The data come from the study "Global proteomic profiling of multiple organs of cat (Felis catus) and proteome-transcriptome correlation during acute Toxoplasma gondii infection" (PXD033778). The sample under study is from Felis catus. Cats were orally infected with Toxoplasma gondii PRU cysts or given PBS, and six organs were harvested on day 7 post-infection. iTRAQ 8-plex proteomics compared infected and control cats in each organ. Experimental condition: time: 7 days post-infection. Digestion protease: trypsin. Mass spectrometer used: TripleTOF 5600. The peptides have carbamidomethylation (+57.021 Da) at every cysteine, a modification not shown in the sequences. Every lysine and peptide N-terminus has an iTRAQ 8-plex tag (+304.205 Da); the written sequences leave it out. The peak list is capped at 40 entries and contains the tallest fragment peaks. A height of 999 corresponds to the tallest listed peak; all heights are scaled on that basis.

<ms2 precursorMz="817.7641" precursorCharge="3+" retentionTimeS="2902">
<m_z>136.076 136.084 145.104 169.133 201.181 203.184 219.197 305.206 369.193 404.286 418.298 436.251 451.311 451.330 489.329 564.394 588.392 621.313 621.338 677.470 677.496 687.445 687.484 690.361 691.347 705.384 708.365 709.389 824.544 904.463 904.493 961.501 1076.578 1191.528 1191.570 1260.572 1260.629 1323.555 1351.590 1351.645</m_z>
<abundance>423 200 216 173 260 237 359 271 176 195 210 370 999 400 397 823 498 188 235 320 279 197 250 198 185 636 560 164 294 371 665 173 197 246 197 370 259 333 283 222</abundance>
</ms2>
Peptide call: MGQSPVGDDCLYFLLK, probability 99%
PTMs: only the fixed ones; Formula: C96[13C]14H175N25[15N]2O31S2; Precursor mass error: -3.8 ppm; Backbone bonds with an ion: 11 of 15; Protein: Nicotinamide N-methyltransferase (NNMT, A0ABI7ZDY4); Taxon: Felis catus; Residues the ladder does not order: G2-Q3, P5-V6, L11-Y12
Fragment matches: Imm-Y 136.08 | b1 436.25 | y1 451.31 | y2 564.39 | b3 621.34 | y3 677.50 | b4-H2O 690.36 | b4-NH3 691.35 | b4 708.37 | y4 824.54 | b6 904.49 | b7 961.50 | b9 1191.57 | b10 1351.59